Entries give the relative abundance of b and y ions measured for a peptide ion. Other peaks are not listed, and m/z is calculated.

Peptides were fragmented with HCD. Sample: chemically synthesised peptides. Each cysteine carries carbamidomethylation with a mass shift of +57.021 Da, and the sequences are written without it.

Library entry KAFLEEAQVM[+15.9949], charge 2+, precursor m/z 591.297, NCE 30
166.053 = 999 [y1+]; 200.139 = 30 [b2+]; 265.122 = 559 [y2+]; 347.208 = 40 [b3+]; 359.692 = 20 [b6++]; 393.180 = 40 [y3+];
395.211 = 40 [b7++]; 459.240 = 20 [b8++]; 460.292 = 80 [b4+]; 464.217 = 30 [y4+]; 589.334 = 90 [b5+]; 593.260 = 10 [y5+];
718.377 = 130 [b6+]; 789.414 = 150 [b7+]; 917.473 = 390 [b8+]; 1016.541 = 240 [b9+]

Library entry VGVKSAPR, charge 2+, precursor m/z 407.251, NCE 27
157.097 = 90 [b2+]; 175.119 = 170 [y1+]; 256.166 = 60 [b3+]; 272.172 = 60 [y2+]; 279.672 = 380 [y5++]; 320.195 = 20 [b7++];
329.206 = 240 [y6++]; 343.209 = 110 [y3+]; 357.716 = 869 [y7++]; 384.261 = 20 [b4+]; 430.241 = 999 [y4+]; 542.330 = 30 [b6+];
558.336 = 659 [y5+]; 639.382 = 20 [b7+]; 657.404 = 90 [y6+]; 714.426 = 210 [y7+]

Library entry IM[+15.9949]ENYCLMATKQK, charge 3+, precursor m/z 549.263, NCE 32
147.113 = 200 [y1+]; 252.661 = 20 [y4++]; 261.127 = 160 [b2+]; 275.171 = 190 [y2+]; 288.179 = 80 [y5++]; 353.699 = 150 [y6++];
390.169 = 80 [b3+]; 403.266 = 170 [y3+]; 410.241 = 30 [y7++]; 490.257 = 100 [y8++]; 504.212 = 340 [b4+]; 504.314 = 350 [y4+];
571.788 = 140 [y9++]; 575.351 = 999 [y5+]; 628.810 = 110 [y10++]; 667.276 = 330 [b5+]; 693.331 = 310 [y11++]; 706.392 = 949 [y6+];
766.849 = 390 [y12++]; 819.476 = 430 [y7+]; 827.306 = 220 [b6+]; 940.390 = 100 [b7+]; 979.506 = 210 [y8+]; 1142.570 = 30 [y9+]

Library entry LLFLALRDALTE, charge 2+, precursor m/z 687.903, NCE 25
148.060 = 200 [y1+]; 227.175 = 450 [b2+]; 249.108 = 999 [y2+]; 362.192 = 90 [y3+]; 374.244 = 340 [b3+]; 471.792 = 40 [b8++];
487.328 = 80 [b4+]; 501.285 = 60 [y9++]; 507.311 = 160 [b9++]; 548.256 = 20 [y5+]; 558.365 = 110 [b5+]; 563.853 = 70 [b10++];
574.819 = 110 [y10++]; 614.377 = 200 [b11++]; 671.449 = 30 [b6+]; 704.357 = 140 [y6+]; 817.441 = 250 [y7+]; 827.550 = 60 [b7+];
888.479 = 410 [y8+]; 942.577 = 50 [b8+]; 1001.563 = 270 [y9+]; 1013.614 = 290 [b9+]; 1126.698 = 689 [b10+]; 1148.631 = 380 [y10+];
1227.746 = 100 [b11+]; 1261.715 = 20 [y11+]

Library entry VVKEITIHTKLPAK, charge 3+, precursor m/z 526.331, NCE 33
147.113 = 310 [y1+]; 199.144 = 300 [b2+]; 218.150 = 90 [y2+]; 315.203 = 739 [y3+]; 327.239 = 20 [b3+]; 329.218 = 20 [y6++];
397.748 = 220 [y7++]; 428.287 = 160 [y4+]; 454.290 = 200 [y8++]; 456.282 = 80 [b4+]; 460.782 = 40 [b8++]; 504.814 = 120 [y9++];
556.382 = 100 [y5+]; 561.356 = 230 [y10++]; 569.366 = 30 [b5+]; 575.353 = 30 [b10++]; 625.877 = 490 [y11++]; 631.895 = 30 [b11++];
657.429 = 260 [y6+]; 670.413 = 40 [b6+]; 689.924 = 999 [y12++]; 715.940 = 20 [b13++]; 739.459 = 150 [y13++]; 783.497 = 30 [b7+];
794.488 = 200 [y7+]; 907.572 = 50 [y8+]; 1008.620 = 90 [y9+]; 1121.704 = 40 [y10+]; 1250.747 = 30 [y11+]

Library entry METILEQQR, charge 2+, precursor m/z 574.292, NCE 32
175.119 = 100 [y1+]; 261.090 = 539 [b2+]; 303.178 = 70 [y2+]; 337.185 = 30 [y5++]; 362.138 = 320 [b3+]; 431.236 = 230 [y3+];
475.222 = 30 [b4+]; 560.279 = 519 [y4+]; 673.363 = 999 [y5+]; 786.447 = 320 [y6+]; 887.495 = 679 [y7+]; 1016.537 = 130 [y8+]

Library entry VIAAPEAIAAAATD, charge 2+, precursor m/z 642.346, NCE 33
134.045 = 130 [y1+]; 213.160 = 849 [b2+]; 235.092 = 999 [y2+]; 284.197 = 749 [b3+]; 306.130 = 100 [y3+]; 355.234 = 220 [b4+];
377.167 = 40 [y4+]; 519.241 = 100 [y6+]; 581.329 = 80 [b6+]; 652.366 = 260 [b7+]; 765.451 = 170 [b8+]; 836.488 = 160 [b9+];
907.525 = 130 [b10+]; 929.457 = 50 [y10+]; 978.562 = 50 [b11+]

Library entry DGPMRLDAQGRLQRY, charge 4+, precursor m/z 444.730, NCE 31
173.056 = 80 [b2+]; 182.081 = 30 [y1+]; 396.727 = 130 [y6++]; 459.257 = 270 [y11+++]; 460.757 = 130 [y7++]; 466.241 = 20 [y3+];
496.275 = 430 [y8++]; 502.937 = 999 [y12+++]; 535.288 = 829 [y13+++]; 553.789 = 160 [y9++]; 554.295 = 320 [y14+++]; 579.325 = 20 [y4+];
610.331 = 70 [y10++]; 670.334 = 10 [b6+]

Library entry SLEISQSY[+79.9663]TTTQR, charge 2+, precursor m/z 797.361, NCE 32
175.119 = 80 [y1+]; 201.123 = 599 [b2+]; 303.178 = 60 [y2+]; 330.166 = 719 [b3+]; 404.225 = 80 [y3+]; 443.250 = 70 [b4+];
505.273 = 100 [y4+]; 530.282 = 30 [b5+]; 532.724 = 30 [y8++]; 576.240 = 40 [y9++]; 606.321 = 170 [y5+]; 632.782 = 10 [y10++];
849.350 = 210 [y6+]; 936.382 = 629 [y7+]; 1064.441 = 40 [y8+]; 1151.473 = 999 [y9+]; 1264.557 = 200 [y10+]; 1393.599 = 40 [y11+]

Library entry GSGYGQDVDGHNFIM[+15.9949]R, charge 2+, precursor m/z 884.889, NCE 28
175.119 = 384 [y1+]; 322.154 = 230 [y2+]; 365.146 = 154 [b4+]; 435.238 = 230 [y3+]; 550.226 = 77 [b6+]; 552.766 = 154 [y9++];
582.307 = 307 [y4+]; 610.280 = 154 [y10++]; 665.253 = 154 [b7+]; 674.309 = 77 [y11++]; 696.350 = 538 [y5+]; 702.820 = 768 [y12++];
764.321 = 154 [b8+]; 784.352 = 307 [y13++]; 812.862 = 538 [y14++]; 833.409 = 230 [y6+]; 856.378 = 154 [y15++]; 879.348 = 230 [b9+];
890.430 = 845 [y7+]; 1005.457 = 999 [y8+]; 1073.428 = 307 [b11+]; 1104.526 = 384 [y9+]; 1187.471 = 154 [b12+]; 1219.552 = 538 [y10+];
1334.540 = 154 [b13+]; 1347.611 = 77 [y11+]; 1404.632 = 384 [y12+]; 1447.624 = 154 [b14+]

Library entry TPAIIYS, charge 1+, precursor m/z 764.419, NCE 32
199.108 = 190 [b2+]; 269.113 = 80 [y2+]; 270.145 = 999 [b3+]; 382.197 = 10 [y3+]; 383.229 = 819 [b4+]; 496.313 = 260 [b5+];
659.376 = 20 [b6+]

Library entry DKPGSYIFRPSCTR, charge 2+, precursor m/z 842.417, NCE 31
175.119 = 70 [y1+]; 244.129 = 10 [b2+]; 276.167 = 10 [y2+]; 600.303 = 10 [y9++]; 620.282 = 100 [y5+]; 643.819 = 10 [y10++];
672.330 = 10 [y11++]; 720.856 = 220 [y12++]; 776.383 = 140 [y6+]; 784.904 = 999 [y13++]; 1064.552 = 20 [b9+]

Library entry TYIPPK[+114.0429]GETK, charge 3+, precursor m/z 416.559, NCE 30
147.113 = 130 [y1+]; 248.160 = 220 [y2+]; 265.118 = 480 [b2+]; 378.202 = 40 [b3+]; 387.211 = 140 [y6++]; 407.727 = 80 [b6++];
434.225 = 160 [y4+]; 435.738 = 999 [y7++]; 436.237 = 410 [b7++]; 475.255 = 20 [b4+]; 492.280 = 30 [y8++]; 676.362 = 70 [y5+];
773.415 = 360 [y6+]; 814.446 = 20 [b6+]; 870.468 = 140 [y7+]; 871.467 = 50 [b7+]